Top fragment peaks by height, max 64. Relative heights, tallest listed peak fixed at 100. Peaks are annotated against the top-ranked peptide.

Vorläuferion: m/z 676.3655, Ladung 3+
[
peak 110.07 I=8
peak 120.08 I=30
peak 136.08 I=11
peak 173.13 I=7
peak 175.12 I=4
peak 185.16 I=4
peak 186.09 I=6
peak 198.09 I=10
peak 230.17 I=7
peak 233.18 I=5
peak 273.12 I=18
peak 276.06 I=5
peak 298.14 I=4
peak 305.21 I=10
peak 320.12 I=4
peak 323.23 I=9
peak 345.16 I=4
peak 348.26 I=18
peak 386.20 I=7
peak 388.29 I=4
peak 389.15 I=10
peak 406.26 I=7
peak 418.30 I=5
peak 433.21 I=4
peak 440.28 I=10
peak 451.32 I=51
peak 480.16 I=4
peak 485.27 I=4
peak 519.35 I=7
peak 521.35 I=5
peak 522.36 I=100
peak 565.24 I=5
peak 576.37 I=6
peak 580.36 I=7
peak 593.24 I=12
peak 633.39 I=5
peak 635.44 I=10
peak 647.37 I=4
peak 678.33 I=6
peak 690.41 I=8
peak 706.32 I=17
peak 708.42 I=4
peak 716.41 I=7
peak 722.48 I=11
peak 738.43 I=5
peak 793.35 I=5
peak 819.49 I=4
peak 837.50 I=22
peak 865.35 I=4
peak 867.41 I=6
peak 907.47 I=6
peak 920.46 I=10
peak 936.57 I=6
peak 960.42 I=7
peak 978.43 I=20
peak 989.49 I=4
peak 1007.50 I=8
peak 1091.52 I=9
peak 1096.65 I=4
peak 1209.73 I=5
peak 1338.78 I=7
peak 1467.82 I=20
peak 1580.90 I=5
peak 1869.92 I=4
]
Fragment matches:
451.32 → y1
522.36 → y2
635.44 → y3
722.48 → y4
837.50 → y5
936.57 → y6
389.15 → b3
593.24 → b5
706.32 → b6
793.35 → b7
978.43 → b9
1091.52 → b10
819.49 → y5-H2O
960.42 → b9-H2O
565.24 → a5
678.33 → a6
186.09 → internal-GQ
273.12 → internal-SGQ
276.06 → internal-C(+57.02)D
320.12 → internal-DFG
386.20 → internal-ISGQ
433.21 → internal-DFGI
480.16 → internal-C(+57.02)DFG
120.08 → Imm-F
305.21 → intact tag
Proposed sequence: LC(+57.02)DFGISGQLVDSIAK(+304.21)
Posterior probability: 99%
Close rivals: none close
Calculated mass: 2026.0730 Da
Precursor error: +0.8 ppm
Protein match: mitogen-activated protein kinase kinase (Map2k4, A0ABK0L269)
Residues: 281-296
Taxon: Rattus norvegicus
Measured neutral mass: 2026.075 Da

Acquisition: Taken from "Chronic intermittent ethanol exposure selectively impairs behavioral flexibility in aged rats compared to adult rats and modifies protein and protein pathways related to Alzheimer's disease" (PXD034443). Organism of origin: Rattus norvegicus. Experimental condition: material: hippocampus; time: aged (70 weeks old at start); tmt mix: ethanol gavage and water gavage rats; fraction: 2. Proteins were digested with trypsin. Mass spectrometer: Q Exactive HF.